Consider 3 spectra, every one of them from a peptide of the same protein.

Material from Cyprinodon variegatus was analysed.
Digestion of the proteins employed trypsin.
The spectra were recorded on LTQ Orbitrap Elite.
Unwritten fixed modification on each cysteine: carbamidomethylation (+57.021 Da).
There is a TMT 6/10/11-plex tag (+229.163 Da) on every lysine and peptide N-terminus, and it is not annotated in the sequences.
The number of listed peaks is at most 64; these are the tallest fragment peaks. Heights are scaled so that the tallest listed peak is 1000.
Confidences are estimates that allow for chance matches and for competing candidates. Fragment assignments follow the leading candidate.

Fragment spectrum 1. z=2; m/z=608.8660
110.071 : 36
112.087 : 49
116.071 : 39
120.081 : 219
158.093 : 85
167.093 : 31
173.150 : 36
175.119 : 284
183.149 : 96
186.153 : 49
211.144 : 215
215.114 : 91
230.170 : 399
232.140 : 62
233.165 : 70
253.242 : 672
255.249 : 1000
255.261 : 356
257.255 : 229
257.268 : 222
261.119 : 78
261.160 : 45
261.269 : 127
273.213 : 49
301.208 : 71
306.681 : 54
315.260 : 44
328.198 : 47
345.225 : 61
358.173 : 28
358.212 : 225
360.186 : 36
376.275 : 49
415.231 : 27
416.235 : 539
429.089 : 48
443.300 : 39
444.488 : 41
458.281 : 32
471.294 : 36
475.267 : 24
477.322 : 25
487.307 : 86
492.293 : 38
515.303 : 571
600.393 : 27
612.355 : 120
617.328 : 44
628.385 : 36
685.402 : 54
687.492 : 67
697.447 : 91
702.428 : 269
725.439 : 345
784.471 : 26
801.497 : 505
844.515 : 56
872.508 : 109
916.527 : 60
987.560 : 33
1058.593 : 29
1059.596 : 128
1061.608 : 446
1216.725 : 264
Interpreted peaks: y1 175.119, y2 232.140, y3 345.225, y4 492.293, y6 702.428, y7 801.497, y8 916.527, b1 301.208, b2 416.235, b3 515.303, b4 612.355, b5 725.439, b6 872.508, y1-NH3 158.093, y2-NH3 215.114, y3-NH3 328.198, y4-NH3 475.267, y6-NH3 685.402, y7-NH3 784.471, a1 273.213, a3 487.307, a5 697.447, a6 844.515, p 1216.725, int. PLF 358.212, int. PLFI 471.294, immonium R-NH3 112.087, immonium F 120.081, tag ion 230.170
Peptide call: ADVPLFIGR
Conf.: 99%
Competing matches: -

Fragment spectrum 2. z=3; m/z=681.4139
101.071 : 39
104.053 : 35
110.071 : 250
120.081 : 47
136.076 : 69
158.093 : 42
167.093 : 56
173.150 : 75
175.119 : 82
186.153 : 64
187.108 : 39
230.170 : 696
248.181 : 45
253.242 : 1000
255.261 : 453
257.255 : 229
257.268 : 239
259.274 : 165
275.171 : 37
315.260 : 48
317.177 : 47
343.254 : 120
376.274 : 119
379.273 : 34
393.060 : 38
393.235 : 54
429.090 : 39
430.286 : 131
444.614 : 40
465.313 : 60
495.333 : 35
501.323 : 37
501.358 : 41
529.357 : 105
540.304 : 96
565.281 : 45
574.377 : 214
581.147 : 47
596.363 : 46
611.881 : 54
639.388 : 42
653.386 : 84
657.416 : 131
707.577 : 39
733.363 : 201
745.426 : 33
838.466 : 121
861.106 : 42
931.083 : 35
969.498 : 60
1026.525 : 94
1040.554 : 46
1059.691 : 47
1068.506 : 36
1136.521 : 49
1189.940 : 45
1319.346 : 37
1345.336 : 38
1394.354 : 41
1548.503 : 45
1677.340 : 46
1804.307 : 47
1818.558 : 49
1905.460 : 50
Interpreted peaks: y1 376.274, y3 574.377, y6 1059.691, y7++ 611.881, b1 343.254, b2 430.286, b3 529.357, b4 657.416, b7 1040.554, a1 315.260, a3 501.358, immonium Q 101.071, immonium Y 136.076, tag ion 230.170
Peptide call: LSVQYYGAKPTK
Conf.: 99%
Competing matches: -

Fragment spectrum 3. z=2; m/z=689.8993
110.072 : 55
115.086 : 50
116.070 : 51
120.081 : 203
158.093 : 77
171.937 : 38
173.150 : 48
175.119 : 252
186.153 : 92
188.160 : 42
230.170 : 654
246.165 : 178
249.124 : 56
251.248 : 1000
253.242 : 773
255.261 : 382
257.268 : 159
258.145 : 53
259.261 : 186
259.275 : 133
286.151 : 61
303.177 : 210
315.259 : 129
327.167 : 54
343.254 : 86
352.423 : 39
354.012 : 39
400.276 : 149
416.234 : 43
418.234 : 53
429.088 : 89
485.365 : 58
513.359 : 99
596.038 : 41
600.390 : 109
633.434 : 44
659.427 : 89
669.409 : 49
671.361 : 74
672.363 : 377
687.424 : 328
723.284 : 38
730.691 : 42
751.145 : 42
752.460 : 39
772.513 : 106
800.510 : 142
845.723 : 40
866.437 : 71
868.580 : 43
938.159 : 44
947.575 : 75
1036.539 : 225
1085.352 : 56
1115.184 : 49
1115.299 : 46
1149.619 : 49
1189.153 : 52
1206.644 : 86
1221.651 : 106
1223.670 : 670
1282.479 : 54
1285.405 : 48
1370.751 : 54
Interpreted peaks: y1 175.119, y3 303.177, y8 866.437, y10 1036.539, b1 343.254, b2 400.276, b3 513.359, b4 600.390, b5 687.424, b6 800.510, b7 947.575, y1-NH3 158.093, y3-NH3 286.151, b5-H2O 669.409, a1 315.259, a3 485.365, a5 659.427, a6 772.513, int. GLS 258.145, immonium F 120.081, tag ion 230.170
Peptide call: LGLSSLFEGAR
Conf.: 99%
Competing matches: -

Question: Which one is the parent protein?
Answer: Factor XIIa inhibitor-like (A0A3Q2CRW5).

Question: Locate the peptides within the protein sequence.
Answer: LSVQYYGAKPTK (338-349), LGLSSLFEGAR (516-526), ADVPLFIGR (586-594).

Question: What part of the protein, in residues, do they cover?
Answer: 5% coverage, from 32 of 598 residues.